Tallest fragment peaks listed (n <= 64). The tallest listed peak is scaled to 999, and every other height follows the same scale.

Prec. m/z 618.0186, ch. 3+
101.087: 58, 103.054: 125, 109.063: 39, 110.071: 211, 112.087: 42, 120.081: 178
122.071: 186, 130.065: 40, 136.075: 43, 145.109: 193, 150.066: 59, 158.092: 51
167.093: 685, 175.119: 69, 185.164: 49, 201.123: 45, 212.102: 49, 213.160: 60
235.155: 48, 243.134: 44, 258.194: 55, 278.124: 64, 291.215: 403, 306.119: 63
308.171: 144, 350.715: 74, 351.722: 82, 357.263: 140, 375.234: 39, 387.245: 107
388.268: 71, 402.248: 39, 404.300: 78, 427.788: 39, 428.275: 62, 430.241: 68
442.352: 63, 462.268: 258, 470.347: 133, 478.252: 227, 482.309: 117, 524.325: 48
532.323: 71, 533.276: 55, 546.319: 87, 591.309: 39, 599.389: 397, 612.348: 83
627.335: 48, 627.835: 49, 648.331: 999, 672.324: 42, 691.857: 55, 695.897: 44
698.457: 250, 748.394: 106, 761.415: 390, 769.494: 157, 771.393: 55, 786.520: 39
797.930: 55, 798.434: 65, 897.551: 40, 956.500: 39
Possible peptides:
1) [+144.1021]-LVLEVAQH[+57.0215]LGESTVR: fairly high
Elemental formula: C78[13C]3H138N23[15N]O25
Theoretical neutral mass: 1851.0336 Da
Precursor mass error: +0.2 ppm
Share of listed intensity explained: 61%
Cleavages seen: 13 of 14
From protein: ATP synthase F(1) complex subunit beta, mitochondrial (ATP5F1B, P06576)
Organism: Homo sapiens
Precursor neutral mass: 1851.034 Da
Order taken from the database: T13-V14
Interpreted peaks:
* 175.119 = y1
* 375.234 = y3
* 462.268 = y4
* 591.309 = y5
* 648.331 = y6
* 761.415 = y7
* 478.252 = y8^2+
* 627.335 = y11^2+
* 691.857 = y12^2+
* 748.394 = y13^2+
* 797.930 = y14^2+
* 258.194 = b1
* 357.263 = b2
* 470.347 = b3
* 599.389 = b4
* 698.457 = b5
* 769.494 = b6
* 897.551 = b7
* 546.319 = b8^2+
* 695.897 = b11^2+
* 158.092 = y1-17
* 533.276 = y9-18^2+
* 442.352 = a3
* 612.348 = prec-17^3+
* 185.164 = internal VL-28
* 201.123 = internal TV
* 213.160 = internal VL
* 243.134 = internal LE
* 308.171 = internal H[+57.0215]L
* 110.071 = imm. H
* 112.087 = imm. R-17
* 145.109 = cleaved tag
* 627.835 = y11^2+ iso1
* 798.434 = y14^2+ iso1

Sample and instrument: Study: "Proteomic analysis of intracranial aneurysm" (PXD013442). Sampled organism(s): Homo sapiens. Sample details: material: brain vessel tissue; groups in itraq mix: control and three intracranial aneurysm subgroups (pooled). The enzyme used for digestion was trypsin. These are HCD spectra acquired on LTQ Orbitrap.